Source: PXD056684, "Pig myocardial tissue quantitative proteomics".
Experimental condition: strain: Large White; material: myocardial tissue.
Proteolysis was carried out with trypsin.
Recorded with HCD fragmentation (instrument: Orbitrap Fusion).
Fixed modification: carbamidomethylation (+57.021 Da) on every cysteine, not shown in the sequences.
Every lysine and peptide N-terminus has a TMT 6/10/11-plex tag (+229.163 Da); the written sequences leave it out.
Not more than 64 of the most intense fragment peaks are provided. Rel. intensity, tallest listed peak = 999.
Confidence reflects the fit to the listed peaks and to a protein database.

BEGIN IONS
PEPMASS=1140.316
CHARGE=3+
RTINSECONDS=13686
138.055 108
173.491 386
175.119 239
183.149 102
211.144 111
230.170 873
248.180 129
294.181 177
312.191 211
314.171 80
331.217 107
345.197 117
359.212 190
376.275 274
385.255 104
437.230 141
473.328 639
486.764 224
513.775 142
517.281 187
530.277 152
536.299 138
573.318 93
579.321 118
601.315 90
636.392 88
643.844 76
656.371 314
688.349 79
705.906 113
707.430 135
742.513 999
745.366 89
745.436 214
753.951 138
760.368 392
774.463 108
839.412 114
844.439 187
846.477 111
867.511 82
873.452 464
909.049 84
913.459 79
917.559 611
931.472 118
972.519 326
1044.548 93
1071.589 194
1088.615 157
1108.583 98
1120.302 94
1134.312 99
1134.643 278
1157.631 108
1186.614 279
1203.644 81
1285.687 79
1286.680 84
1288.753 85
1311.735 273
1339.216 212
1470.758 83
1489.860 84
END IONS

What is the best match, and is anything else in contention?
EGNASGVSLLEALDTILPPTRPTDKPLR (confidence 99%)

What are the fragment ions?
| m/z | ion |
|---|---|
| 175.119 | y1 |
| 230.170 | whole tag |
| 314.171 | int. LEA |
| 331.217 | a1 |
| 359.212 | b1 |
| 385.255 | y3 |
| 530.277 | b3 |
| 573.318 | a4 |
| 601.315 | b4 |
| 688.349 | b5 |
| 742.513 | y4 |
| 745.366 | b6 |
| 745.436 | y11-NH3 2+ |
| 753.951 | y11 2+ |
| 844.439 | b7 |
| 909.049 | y14-NH3 2+ |
| 913.459 | b8-H2O |
| 917.559 | y14 2+ |
| 931.472 | b8 |
| 1044.548 | b9 |
| 1134.312 | p-H2O 3+ |
| 1134.643 | p-NH3 3+ |
| 1157.631 | b10 |
| 1286.680 | b11 |
| 1339.216 | b24 2+ |
| 1489.860 | y11-NH3 |

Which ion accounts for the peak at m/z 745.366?
mz=745.366; ion=b6; description=the first 6 residues (EGNASG), charge 1+

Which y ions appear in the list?
y1, y3, y4, y11 and y14.

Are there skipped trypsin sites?
None.

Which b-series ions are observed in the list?
b1, b3, b4, b5, b6, b7, b8, b9, b10, b11 and b24.